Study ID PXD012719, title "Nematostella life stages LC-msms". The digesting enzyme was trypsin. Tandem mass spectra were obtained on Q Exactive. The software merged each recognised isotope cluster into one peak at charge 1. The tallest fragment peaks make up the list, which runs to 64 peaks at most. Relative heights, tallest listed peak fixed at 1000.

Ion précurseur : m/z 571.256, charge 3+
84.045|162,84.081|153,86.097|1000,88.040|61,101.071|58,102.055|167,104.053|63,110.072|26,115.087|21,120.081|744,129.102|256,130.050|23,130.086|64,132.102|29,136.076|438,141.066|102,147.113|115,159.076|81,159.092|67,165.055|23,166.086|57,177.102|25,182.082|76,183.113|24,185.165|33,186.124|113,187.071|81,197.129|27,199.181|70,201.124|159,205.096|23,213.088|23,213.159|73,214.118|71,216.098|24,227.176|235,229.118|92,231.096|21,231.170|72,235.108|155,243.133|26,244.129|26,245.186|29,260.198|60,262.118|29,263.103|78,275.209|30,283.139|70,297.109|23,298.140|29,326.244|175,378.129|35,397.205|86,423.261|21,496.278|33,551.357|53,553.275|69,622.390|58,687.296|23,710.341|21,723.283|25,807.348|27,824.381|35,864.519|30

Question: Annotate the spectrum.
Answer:
ion	m/z
y1 +K	147.113
y2 +I	260.198
y3 +Y	423.261
y6 +DGD	710.341
y7 +N	824.381
b2 +DF	263.103
b3 +D	378.129
y1-H2O	129.102
y1-NH3	130.086
y7-NH3	807.348
a1	88.040
a2	235.108
internal LS-H2O	183.113
internal LS	201.124
internal DL	229.118
internal FN	262.118
K-NH3 immonium	84.081
L/I immonium	86.097
F immonium	120.081
Y immonium	136.076

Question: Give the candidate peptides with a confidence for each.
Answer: DFDLSYFNDGDYIK [almost certain, 98%]

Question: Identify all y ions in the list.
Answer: y1, y2, y3, y6 and y7.

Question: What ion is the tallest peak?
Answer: m/z 86.097 = L/I immonium; the immonium ion of leucine or isoleucine.

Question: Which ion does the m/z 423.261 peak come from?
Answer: At m/z 423.261: y3, corresponding to the last 3 residues (YIK), charge 1+.

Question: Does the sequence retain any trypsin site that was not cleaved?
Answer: None were missed.